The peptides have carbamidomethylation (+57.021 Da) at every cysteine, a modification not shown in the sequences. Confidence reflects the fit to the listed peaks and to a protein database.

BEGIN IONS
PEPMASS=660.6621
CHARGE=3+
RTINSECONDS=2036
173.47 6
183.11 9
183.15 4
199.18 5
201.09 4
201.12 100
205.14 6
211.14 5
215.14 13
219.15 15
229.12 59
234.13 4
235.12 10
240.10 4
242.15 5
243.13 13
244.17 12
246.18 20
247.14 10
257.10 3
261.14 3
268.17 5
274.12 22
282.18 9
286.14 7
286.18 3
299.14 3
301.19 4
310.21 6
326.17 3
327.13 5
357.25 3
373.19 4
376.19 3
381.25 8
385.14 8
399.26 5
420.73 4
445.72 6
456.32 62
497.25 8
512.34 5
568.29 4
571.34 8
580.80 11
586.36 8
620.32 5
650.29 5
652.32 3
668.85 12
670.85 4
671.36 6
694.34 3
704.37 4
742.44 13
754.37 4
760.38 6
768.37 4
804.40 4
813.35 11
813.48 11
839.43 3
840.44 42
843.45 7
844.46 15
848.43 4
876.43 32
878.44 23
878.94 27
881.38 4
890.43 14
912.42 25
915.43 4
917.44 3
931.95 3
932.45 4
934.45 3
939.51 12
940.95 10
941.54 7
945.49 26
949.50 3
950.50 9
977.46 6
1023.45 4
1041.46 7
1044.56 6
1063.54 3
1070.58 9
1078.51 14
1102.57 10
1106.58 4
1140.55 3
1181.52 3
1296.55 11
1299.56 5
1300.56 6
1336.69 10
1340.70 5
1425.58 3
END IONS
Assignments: [(246.18, "y2 +VK"), (456.32, "y4 +PI"), (571.34, "y5 +D"), (286.18, "y5^2"), (840.44, "y8 +PGD"), (420.73, "y8^2"), (939.51, "y9 +V"), (1102.57, "y10 +Y"), (620.32, "y11^2 +H"), (1336.69, "y12 +P"), (668.85, "y12^2"), (704.37, "y13^2 +A"), (804.40, "y15^2 +AE"), (876.43, "y17^2 +GS"), (229.12, "b2 +ID"), (286.14, "b3 +G"), (1041.46, "b10"), (917.44, "b18^2"), (1023.45, "b10-18"), (201.12, "a2"), (183.15, "PI-28 internal"), (201.09, "AE internal"), (211.14, "PI internal"), (235.12, "PH internal"), (310.21, "PIV internal"), (326.17, "DPI internal"), (385.14, "PGDD internal"), (497.25, "PHYV internal")]
Suggested sequence: IDGSAEAPHYVPGDDPIVK, moderate, 65%; alternatively VEGSAEAPHYVPGDDPIVK, very low, 20%
Another sequence also explains some of the peaks.

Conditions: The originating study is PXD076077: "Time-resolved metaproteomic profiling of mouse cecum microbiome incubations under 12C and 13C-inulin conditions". Cecal microbial cells incubated anaerobically at 37 °C in 10-fold diluted Gifu medium with 4 g/l inulin or U-13C-inulin; proteins trypsin-digested; label-free DDA LC-MS/MS on Orbitrap Fusion. For digestion, trypsin was used. Instrument = Orbitrap Fusion; fragmentation = HCD.